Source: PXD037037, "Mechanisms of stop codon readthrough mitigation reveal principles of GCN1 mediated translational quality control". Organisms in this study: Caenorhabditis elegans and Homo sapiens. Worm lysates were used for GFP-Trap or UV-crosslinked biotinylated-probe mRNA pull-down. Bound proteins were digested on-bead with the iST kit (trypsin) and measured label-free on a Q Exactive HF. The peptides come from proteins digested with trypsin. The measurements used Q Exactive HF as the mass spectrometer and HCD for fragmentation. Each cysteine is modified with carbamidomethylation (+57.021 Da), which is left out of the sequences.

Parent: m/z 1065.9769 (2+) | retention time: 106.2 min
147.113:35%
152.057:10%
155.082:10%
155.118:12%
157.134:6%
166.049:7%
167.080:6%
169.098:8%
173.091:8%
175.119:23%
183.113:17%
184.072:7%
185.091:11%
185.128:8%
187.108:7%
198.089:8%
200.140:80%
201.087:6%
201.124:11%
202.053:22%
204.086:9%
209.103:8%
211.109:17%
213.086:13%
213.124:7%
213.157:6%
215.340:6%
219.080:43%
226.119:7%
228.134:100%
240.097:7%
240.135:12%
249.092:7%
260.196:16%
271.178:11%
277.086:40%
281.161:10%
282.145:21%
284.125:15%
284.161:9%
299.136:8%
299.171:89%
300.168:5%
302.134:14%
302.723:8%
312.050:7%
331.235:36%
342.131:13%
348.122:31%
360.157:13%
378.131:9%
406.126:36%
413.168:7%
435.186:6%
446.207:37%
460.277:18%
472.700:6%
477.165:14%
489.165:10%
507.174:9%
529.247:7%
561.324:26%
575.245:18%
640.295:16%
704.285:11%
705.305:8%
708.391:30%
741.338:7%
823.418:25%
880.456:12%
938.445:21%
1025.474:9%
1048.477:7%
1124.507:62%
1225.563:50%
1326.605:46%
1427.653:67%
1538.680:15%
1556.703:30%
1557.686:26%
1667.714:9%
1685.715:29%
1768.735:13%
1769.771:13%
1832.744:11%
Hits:
* NLAM[Oxidation]EETTTGEDDFTEAIK [firm, 99%]
Modifications: oxidation on M4 | Monoisotopic mass: 2129.9311 Da | Mass error: +3.8 ppm | Matched intensity: 73% | Bonds covered: 16 of 18 | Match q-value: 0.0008
Annotation:
147.113	y1
260.196	y2
331.235	y3
460.277	y4
561.324	y5
708.391	y6
823.418	y7
938.445	y8
1124.507	y10
1225.563	y11
1326.605	y12
1427.653	y13
1556.703	y14
1685.715	y15
228.134	b2
299.171	b3
446.207	b4
575.245	b5
704.285	b6
1538.680	y14-H2O
1667.714	y15-H2O
211.109	b2-NH3
281.161	b3-H2O
282.145	b3-NH3
640.295	b6-CH4SO
741.338	b7-CH4SO
200.140	a2
271.178	a3
157.134	internal LA-CO
173.091	internal EA-CO
185.128	internal LA
201.087	internal EA
219.080	internal AM[Oxidation]
249.092	internal M[Oxidation]E-CO
277.086	internal M[Oxidation]E
284.125	internal TEA-H2O
302.134	internal TEA
348.122	internal AM[Oxidation]E
378.131	internal DDF
406.126	internal M[Oxidation]EE
477.165	internal AM[Oxidation]EE
507.174	internal M[Oxidation]EET